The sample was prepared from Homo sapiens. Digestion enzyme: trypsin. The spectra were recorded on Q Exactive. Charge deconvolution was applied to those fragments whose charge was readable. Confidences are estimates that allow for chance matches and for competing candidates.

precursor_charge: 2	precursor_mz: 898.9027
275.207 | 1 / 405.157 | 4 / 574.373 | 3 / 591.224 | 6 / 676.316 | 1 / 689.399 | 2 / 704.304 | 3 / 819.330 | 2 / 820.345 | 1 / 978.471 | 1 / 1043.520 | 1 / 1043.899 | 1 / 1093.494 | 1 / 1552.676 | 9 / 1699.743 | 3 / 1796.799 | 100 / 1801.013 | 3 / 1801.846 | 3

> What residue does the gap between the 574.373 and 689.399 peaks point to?
They sit 115.026 apart, and that matches aspartate (D) (residue mass 115.027).

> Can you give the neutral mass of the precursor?
1795.791 Da [(m/z − 1.00728) × 2].

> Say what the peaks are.
ion	m/z
y2	275.207
b3	405.157
y4	574.373
b5	591.224
a6	676.316
y5	689.399
b6	704.304
b7	819.330
y7	978.471
y8	1093.494
y12	1552.676
y13	1699.743
precursor	1796.799

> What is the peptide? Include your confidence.
1. PFC(cam)GEIDC(cam)EDWIKK - 99%

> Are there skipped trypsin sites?
The missed-cleavage count is 1, with no cut after K13.